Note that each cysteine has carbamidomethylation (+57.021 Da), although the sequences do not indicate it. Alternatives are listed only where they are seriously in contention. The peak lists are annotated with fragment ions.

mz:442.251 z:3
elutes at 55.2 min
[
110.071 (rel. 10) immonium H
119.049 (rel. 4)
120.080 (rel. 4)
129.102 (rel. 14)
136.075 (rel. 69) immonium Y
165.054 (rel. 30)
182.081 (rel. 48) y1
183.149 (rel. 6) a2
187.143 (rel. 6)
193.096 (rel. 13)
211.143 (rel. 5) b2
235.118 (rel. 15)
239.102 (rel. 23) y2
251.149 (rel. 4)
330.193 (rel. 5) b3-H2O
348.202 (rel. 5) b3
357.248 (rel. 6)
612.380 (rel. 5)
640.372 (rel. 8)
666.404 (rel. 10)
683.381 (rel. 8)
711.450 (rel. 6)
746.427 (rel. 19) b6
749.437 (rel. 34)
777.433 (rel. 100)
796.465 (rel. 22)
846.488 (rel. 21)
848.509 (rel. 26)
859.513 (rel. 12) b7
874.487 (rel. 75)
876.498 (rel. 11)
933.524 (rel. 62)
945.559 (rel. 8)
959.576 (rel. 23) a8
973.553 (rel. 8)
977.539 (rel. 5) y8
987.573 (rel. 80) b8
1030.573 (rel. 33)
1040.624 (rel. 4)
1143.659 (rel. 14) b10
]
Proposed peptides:
* LPHLERIQVGY, 0.99
Modified residues: none | Formula: C61H97N17O16 | Monoisotopic mass: 1323.7299 Da | Share of listed intensity explained: 38% | Backbone bonds with an ion: 7 of 10 | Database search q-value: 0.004 | From protein: Tigger transposable element-derived protein 6 (TIGD6, Q17RP2) | Order taken from the database: L1-P2, L4-R6

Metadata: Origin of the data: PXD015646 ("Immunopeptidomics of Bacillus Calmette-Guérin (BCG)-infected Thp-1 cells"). Sample conditions: organism: Homo sapiens infected with Mycobacterium bovis BCG; strain: THP-1; material: macrophage-like cells (PMA-differentiated); treatment: infection with BCG-GFP; extract: HLA class I-bound peptides (W6/32 immunoprecipitation); fraction: pooled even HPLC fractions. Enzyme field: none; sample not digested. Instrument: Orbitrap Fusion Lumos.